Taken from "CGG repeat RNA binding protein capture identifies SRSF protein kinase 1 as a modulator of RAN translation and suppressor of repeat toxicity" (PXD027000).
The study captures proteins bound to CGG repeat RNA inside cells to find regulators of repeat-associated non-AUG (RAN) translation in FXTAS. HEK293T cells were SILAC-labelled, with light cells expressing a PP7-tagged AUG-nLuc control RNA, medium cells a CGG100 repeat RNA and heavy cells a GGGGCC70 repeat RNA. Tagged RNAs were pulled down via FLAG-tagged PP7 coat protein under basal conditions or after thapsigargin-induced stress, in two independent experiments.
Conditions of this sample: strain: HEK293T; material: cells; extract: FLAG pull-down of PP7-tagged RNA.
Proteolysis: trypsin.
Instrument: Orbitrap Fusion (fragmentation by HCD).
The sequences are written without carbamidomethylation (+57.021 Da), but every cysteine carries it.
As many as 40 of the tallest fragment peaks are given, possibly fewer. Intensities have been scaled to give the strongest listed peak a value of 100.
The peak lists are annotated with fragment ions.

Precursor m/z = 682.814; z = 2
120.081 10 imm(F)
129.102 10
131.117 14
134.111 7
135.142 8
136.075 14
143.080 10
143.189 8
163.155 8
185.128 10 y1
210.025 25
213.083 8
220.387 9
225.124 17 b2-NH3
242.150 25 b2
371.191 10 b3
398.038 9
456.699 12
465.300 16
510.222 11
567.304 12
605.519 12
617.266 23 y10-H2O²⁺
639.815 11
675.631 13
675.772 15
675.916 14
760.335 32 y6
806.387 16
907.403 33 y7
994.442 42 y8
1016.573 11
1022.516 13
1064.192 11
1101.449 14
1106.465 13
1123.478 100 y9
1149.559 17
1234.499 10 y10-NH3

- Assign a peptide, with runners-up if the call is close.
  IQESFTSEEER(+10)
Assignment confidence: 0.99
Next best: none